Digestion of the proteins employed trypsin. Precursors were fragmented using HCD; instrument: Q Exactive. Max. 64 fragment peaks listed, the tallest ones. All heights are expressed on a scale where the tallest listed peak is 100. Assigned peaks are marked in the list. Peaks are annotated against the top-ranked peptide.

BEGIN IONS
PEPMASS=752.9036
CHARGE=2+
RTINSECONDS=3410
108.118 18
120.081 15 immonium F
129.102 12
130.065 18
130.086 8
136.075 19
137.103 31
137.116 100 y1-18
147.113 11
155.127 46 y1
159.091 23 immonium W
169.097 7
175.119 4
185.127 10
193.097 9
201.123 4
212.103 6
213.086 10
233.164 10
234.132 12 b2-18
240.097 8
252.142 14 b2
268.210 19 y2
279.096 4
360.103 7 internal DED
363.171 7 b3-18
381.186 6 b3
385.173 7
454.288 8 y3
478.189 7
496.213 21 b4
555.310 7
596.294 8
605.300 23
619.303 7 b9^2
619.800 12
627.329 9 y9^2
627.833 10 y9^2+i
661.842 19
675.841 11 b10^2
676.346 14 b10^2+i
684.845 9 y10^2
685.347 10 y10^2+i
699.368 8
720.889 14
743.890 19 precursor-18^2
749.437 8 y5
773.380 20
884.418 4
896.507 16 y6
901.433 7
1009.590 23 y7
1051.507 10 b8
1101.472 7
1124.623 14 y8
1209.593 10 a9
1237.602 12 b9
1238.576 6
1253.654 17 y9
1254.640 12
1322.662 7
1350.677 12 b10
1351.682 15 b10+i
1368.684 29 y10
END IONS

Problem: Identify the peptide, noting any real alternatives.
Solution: K(+8.01)DEDLFR(+10.01)EWLK(+8.01), 99%

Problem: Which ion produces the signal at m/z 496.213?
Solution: m/z 496.213 represents b4, namely the first 4 residues (KDED), charge 1+.